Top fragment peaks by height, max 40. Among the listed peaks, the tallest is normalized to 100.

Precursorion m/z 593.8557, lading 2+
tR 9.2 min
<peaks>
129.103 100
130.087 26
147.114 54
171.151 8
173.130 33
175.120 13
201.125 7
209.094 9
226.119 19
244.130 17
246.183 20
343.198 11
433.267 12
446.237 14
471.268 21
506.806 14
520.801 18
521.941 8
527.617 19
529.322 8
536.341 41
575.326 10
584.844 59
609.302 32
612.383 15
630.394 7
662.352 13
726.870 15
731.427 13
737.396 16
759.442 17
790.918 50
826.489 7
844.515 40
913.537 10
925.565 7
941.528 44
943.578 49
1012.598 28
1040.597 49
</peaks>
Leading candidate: DKVLRPTMVK
Estimated probability: 99%
Other candidates: nothing close
Modified residues: none; Chemical formula: C52H95N15O14S; Calculated mass: 1185.6904 Da; Error: +5.5 ppm; Matched intensity: 68%; Cleavages seen: 7 of 9; Source protein: Protein GrpE (grpE, A0A8S0VVF0); Protein positions: 248-257; Organism: Acididesulfobacillus acetoxydans; Measured neutral mass: 1185.697 Da; Order taken from the database: P6-M8
Assignments: 129.103 = y1-H2O, 130.087 = y1-NH3, 147.114 = y1, 226.119 = b2-H2O, 244.130 = b2, 246.183 = y2, 343.198 = b3, 471.268 = b8++, 520.801 = b9++, 536.341 = y9++, 575.326 = y5, 584.844 = prec-H2O++, 612.383 = b5, 731.427 = y6, 844.515 = y7, 913.537 = a8, 925.565 = y8-H2O, 941.528 = b8, 943.578 = y8, 1012.598 = a9, 1040.597 = b9

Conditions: The analysed material came from Acididesulfobacillus acetoxydans. Experimental condition: strain: DSM 29876; material: cells; medium: anoxic basal medium with glycerol and yeast extract; time: mid-exponential phase; treatment: nitrate as electron acceptor (20 mM nitrate). Enzymatic digestion was performed using trypsin. Note that the data were acquired on Orbitrap Exploris 480 with HCD fragmentation.